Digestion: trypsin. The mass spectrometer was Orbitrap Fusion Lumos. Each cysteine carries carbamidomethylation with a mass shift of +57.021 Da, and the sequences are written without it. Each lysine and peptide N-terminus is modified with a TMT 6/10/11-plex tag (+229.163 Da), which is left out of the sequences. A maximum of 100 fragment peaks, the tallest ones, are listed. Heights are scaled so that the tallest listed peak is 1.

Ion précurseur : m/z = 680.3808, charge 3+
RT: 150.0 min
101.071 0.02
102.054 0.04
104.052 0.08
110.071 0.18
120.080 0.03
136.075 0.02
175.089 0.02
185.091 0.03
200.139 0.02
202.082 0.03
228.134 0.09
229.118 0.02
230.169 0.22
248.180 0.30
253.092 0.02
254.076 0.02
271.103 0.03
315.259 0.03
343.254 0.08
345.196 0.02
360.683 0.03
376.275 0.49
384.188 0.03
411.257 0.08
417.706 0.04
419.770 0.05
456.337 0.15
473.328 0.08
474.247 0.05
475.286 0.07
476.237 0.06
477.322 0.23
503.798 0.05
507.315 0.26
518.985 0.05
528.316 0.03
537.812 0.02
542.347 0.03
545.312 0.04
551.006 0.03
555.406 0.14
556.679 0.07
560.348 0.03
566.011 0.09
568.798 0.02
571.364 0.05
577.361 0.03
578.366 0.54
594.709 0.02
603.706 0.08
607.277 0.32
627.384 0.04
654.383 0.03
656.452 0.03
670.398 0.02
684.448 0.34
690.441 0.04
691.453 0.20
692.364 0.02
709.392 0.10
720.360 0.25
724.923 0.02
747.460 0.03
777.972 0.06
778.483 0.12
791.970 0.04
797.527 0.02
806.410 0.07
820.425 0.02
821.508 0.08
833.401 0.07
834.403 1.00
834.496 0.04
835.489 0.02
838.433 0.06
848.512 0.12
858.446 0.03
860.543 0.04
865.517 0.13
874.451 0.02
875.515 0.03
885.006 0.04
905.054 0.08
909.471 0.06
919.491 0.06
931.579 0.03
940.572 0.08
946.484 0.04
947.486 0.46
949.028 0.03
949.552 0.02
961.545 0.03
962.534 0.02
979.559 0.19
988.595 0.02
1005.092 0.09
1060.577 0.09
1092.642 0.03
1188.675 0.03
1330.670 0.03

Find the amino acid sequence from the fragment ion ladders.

The neutral mass is 2038.121 Da for the 3+ precursor at m/z 680.3808.

y series (read from the C-terminus; start 19.018, water plus a proton):
y1 376.275: +357.257 = K(+229.16)
y2 477.322: +101.047 = T
y3 578.366: +101.044 = T
y4 691.453: +113.087 = L/I
y5 778.483: +87.030 = S
y6 865.517: +87.034 = S
y7 979.559: +114.042 = N
y8 1092.642: +113.083 = L/I
From: last y ion; to: whole peptide (MH+); difference: 946.49 = unidentified residues

b series | from N-terminus | start H+ (1.007):
b1 345.196: +344.189 = D with the terminal +229.16
b2 476.237: +131.041 = M
b3 607.277: +131.040 = M
b4 720.360: +113.083 = L/I
b5 834.403: +114.043 = N
b6 947.486: +113.083 = L/I
b7 1060.577: +113.091 = L/I

Match: DMMLNIINSSITTK, calculated mass 2038.121 Da. The mass differences alone cannot distinguish L from I.

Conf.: almost certain, 99%
Annotation: 104.052: imm(M) | 200.139: int LN-CO | 202.082: int NS | 228.134: int LN | 230.169: tag ion | 345.196: b1 | 376.275: y1 | 476.237: b2 | 477.322: y2 | 578.366: y3 | 607.277: b3 | 691.453: y4 | 692.364: a4 | 720.360: b4 | 778.483: y5 | 806.410: a5 | 834.403: b5 | 865.517: y6 | 919.491: a6 | 947.486: b6 | 961.545: y7-H2O | 962.534: y7-NH3 | 979.559: y7 | 1060.577: b7 | 1092.642: y8 | 1330.670: b10-H2O